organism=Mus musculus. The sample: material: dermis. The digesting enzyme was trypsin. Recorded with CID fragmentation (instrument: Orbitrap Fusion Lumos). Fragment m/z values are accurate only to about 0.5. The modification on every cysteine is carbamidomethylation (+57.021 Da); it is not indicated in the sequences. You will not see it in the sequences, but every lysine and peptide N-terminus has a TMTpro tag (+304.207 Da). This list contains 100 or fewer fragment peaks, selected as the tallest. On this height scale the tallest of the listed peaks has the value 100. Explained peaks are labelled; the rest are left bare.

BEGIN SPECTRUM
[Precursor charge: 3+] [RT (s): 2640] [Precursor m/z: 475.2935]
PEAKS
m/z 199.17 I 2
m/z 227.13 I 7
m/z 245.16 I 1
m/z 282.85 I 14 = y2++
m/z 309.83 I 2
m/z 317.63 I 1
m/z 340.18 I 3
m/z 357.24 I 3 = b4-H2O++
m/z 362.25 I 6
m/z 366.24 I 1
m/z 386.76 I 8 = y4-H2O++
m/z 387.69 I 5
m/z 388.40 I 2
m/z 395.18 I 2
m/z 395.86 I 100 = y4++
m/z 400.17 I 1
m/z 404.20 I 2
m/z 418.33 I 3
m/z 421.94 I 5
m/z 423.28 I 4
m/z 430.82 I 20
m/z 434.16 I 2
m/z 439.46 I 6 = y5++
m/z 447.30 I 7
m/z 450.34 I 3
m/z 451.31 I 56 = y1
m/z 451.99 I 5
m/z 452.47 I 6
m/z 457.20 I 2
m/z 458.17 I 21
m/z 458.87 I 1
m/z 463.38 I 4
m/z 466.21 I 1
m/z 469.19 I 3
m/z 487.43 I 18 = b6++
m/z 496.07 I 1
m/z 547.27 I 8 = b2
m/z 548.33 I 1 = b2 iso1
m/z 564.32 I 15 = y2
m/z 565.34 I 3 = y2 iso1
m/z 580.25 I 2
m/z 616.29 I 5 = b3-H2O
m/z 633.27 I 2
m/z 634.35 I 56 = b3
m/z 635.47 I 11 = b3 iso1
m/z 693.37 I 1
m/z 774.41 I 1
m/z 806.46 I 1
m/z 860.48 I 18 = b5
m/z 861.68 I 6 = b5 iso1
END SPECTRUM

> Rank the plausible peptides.
ELSPELK, 99%

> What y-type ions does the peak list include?
y1, y2, y4 and y5.

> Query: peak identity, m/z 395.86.
It is y4++ at m/z 395.86: the last 4 residues (PELK), charge 2+.